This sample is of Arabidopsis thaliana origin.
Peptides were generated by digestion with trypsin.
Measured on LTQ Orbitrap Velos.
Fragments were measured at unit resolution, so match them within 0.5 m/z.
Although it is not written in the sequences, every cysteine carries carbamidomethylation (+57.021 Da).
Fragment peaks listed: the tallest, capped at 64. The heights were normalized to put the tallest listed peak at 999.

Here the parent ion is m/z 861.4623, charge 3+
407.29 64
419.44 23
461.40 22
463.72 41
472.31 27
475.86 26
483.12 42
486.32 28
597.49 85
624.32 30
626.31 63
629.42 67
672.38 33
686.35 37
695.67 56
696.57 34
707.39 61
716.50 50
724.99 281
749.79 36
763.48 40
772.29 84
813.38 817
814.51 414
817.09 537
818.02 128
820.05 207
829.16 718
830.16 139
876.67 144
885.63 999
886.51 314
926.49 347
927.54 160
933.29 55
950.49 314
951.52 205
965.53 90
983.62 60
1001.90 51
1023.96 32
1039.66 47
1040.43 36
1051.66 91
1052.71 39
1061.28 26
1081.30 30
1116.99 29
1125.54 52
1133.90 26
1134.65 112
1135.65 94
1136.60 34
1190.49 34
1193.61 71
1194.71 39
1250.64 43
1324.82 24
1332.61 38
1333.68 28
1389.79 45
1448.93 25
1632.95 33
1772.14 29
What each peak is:
| m/z | ion |
|---|---|
| 629.42 | y6 |
| 813.38 | y8 +PS |
| 407.29 | y8 2+ |
| 926.49 | y9 +L |
| 463.72 | y9 2+ |
| 1039.66 | y10 +I |
| 1193.61 | y12 +PG |
| 597.49 | y12 2+ |
| 1250.64 | y13 +G |
| 626.31 | y13 2+ |
| 724.99 | y15 2+ +PT |
| 1632.95 | y17 +PS |
| 817.09 | y17 2+ |
| 419.44 | b9 2+ |
| 950.49 | b10 +L |
| 475.86 | b10 2+ |
| 1134.65 | b12 +PS |
| 1332.61 | b14 +PT |
| 1389.79 | b15 +G |
| 772.29 | b17 2+ +PG |
| 829.16 | b18 2+ +I |
| 885.63 | b19 2+ +L |
| 1125.54 | b24 2+ |
| 707.39 | b8-NH3 |
| 686.35 | b15-H2O 2+ |
| 763.48 | b17-H2O 2+ |
| 820.05 | b18-H2O 2+ |
| 876.67 | b19-H2O 2+ |
| 814.51 | y8 M+1 |
| 927.54 | y9 M+1 |
| 951.52 | b10 M+1 |
| 1135.65 | b12 M+1 |
| 1194.71 | y12 M+1 |
Rank 1: RPSAN[Ammonia-loss]GTGILPSPTGPGILPSPAQGTR
Confidence in the match: 20%
Alternatives: RPSAN[Ammonia-loss]GTGLLPSPTGPGILPSPAQGTR 20%
Leucine and isoleucine cannot be told apart here.
Measured neutral mass: 2581.365 Da